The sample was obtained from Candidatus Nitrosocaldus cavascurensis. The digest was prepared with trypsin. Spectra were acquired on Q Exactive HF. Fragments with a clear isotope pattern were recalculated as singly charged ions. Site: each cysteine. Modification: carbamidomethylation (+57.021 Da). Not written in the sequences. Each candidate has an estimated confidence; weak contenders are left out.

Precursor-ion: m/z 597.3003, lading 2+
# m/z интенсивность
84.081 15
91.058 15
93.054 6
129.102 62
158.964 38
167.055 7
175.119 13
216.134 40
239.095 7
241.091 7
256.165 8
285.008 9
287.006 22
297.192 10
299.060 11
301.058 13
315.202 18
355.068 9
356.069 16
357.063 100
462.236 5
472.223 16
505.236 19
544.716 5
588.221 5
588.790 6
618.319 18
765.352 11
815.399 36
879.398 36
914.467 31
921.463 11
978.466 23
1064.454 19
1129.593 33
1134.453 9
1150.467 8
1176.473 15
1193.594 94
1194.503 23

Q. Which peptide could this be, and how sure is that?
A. SKVNM(+15.99)LSGGER (0.99)

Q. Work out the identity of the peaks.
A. 84.081: imm K-NH3, 175.119: y1, 216.134: b2, 297.192: b3-H2O, 315.202: b3, 505.236: y5, 588.790: precursor-NH3^2, 618.319: y6, 765.352: y7, 815.399: b8-H2O, 879.398: y8, 914.467: y9-CH4SO, 978.466: y9, 1193.594: precursor

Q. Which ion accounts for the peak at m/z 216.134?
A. m/z 216.134 is b2: the first 2 residues (SK), charge 1+.

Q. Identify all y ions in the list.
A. y1, y5, y6, y7, y8 and y9.